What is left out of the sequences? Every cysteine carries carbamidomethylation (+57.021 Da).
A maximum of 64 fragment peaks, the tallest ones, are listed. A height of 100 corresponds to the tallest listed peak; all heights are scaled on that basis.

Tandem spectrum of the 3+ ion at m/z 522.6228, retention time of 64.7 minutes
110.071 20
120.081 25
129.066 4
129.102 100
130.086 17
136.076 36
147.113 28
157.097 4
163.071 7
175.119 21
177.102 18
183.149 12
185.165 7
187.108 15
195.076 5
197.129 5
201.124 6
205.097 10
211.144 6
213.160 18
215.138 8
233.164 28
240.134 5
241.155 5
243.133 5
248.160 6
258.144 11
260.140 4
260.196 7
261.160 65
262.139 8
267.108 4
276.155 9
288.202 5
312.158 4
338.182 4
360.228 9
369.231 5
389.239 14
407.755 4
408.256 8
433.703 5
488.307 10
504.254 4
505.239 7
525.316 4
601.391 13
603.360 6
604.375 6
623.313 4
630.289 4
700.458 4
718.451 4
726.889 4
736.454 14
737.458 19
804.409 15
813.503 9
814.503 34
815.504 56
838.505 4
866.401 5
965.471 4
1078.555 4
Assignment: LKEHDQDVLVLEK, 0.99
Formula: C69H116N18O23
Calculated monoisotopic mass: 1564.8461 Da
Explained intensity: 31%
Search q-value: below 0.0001
From protein: Rap guanine nucleotide exchange factor 4 (Rapgef4, Q9EQZ6)
Position in protein: 467-479
Protein's organism: Mus musculus
Observed mass: 1564.847 Da
Stretches of unproven order: K2-D5, Q6-D7
Identified fragments: [(110.071, "immonium H"), (129.102, "y1-18"), (130.086, "y1-17"), (147.113, "y1"), (258.144, "y2-18"), (276.155, "y2"), (312.158, "b5^2"), (389.239, "y3"), (433.703, "b7^2"), (488.307, "y4"), (601.391, "y5"), (623.313, "b5"), (700.458, "y6"), (726.889, "y12^2"), (866.401, "b7"), (965.471, "b8"), (1078.555, "b9")]

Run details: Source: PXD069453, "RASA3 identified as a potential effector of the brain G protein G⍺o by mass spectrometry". The sample comes from Mus musculus. Enzyme: trypsin. Tandem mass spectra were obtained on Q Exactive Plus.